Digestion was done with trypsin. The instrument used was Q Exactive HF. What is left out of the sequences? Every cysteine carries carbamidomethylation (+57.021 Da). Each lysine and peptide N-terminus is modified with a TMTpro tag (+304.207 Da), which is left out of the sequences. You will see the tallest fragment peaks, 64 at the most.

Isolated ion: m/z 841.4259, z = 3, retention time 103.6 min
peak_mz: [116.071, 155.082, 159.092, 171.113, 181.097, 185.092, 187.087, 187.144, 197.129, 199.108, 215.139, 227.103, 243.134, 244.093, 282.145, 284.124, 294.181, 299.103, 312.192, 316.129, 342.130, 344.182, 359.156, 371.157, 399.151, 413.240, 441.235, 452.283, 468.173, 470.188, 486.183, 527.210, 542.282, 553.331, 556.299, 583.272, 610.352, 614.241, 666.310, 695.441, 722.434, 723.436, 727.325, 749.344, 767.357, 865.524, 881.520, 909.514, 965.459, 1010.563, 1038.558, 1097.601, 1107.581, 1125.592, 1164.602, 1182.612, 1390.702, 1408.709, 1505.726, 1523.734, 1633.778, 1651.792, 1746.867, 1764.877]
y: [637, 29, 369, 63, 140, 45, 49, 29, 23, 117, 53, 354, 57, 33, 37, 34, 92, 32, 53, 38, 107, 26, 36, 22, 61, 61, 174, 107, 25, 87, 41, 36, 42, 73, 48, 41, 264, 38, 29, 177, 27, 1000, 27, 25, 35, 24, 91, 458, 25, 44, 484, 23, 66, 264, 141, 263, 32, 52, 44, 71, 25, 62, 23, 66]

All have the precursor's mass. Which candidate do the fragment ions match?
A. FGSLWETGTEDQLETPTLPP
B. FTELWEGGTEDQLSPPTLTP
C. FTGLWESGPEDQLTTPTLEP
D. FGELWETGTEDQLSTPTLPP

Answer: C, FTGLWESGPEDQLTTPTLEP. Tally of matched b and y ions: 4 for A, 3 for B, 14 for C and 2 for D.

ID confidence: 0.99
Fragment matches: 116.071 y1, 556.299 y5, 452.283 b1, 553.331 b2, 610.352 b3, 723.436 b4, 909.514 b5, 1038.558 b6, 1125.592 b7, 1182.612 b8, 1408.709 b10, 1523.734 b11, 1651.792 b12, 1764.877 b13, 227.103 y2-H2O, 441.235 y4-H2O, 1107.581 b7-H2O, 1164.602 b8-H2O, 1390.702 b10-H2O, 1505.726 b11-H2O, 1633.778 b12-H2O, 1746.867 b13-H2O, 695.441 a4, 881.520 a5, 1010.563 a6, 1097.601 a7, 155.082 internal GP, 171.113 internal GL, 181.097 internal TP-H2O, 187.144 internal LT-CO, 197.129 internal LT-H2O, 199.108 internal TP, 215.139 internal LT, 243.134 internal LE, 244.093 internal DQ, 284.124 internal GPE, 294.181 internal PTL-H2O, 312.192 internal PTL, 316.129 internal WE, 342.130 internal PED, 344.182 internal TLE, 371.157 internal ESGP, 399.151 internal GPED, 413.240 internal LTTP, 470.188 internal PEDQ, 583.272 internal PEDQL, 159.092 W immonium